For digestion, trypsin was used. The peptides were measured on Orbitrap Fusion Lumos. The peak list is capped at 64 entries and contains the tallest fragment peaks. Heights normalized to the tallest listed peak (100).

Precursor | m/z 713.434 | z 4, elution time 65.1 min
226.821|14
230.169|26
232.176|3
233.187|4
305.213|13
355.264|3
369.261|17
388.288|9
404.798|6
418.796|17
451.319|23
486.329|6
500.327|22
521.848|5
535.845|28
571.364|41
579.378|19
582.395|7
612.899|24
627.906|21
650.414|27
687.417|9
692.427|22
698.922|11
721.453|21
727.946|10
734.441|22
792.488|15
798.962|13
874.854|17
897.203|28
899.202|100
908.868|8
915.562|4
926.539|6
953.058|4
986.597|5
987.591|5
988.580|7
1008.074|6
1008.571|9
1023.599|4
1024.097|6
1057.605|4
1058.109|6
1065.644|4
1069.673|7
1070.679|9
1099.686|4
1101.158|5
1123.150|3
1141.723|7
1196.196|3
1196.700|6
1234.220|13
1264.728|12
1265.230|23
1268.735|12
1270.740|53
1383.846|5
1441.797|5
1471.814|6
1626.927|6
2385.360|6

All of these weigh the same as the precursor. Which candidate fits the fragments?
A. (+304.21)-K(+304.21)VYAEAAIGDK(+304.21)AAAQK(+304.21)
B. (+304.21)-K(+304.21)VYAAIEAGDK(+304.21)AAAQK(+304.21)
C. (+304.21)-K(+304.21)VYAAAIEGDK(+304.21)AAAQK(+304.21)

B, peptide (+304.21)-K(+304.21)VYAAIEAGDK(+304.21)AAAQK(+304.21). Counting the matched b and y ions gives 21 for A, 26 for B and 22 for C.

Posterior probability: 99%
Labelled peaks:
b5(2+)	571.364
b4(2+)	535.845
y3	650.414
y6(2+)	612.899
y1	451.319
b3(2+)	500.327
y9(2+)	734.441
b7(2+)	692.427
y4	721.453
b6(2+)	627.906
y2	579.378
b2(2+)	418.796
b1(2+)	369.261
y5	792.488
y10(2+)	798.962
whole tag	305.213
y8(2+)	698.922
b8(2+)	727.946
b4	1070.679
y14(2+) iso1	1008.571
b5	1141.723
y15(2+) iso1	1058.109
b10	1626.927
y13(2+)	926.539
y14(2+)	1008.074
b13(2+)	1101.158
b7	1383.846
y15(2+)	1057.605
b12(2+)	1065.644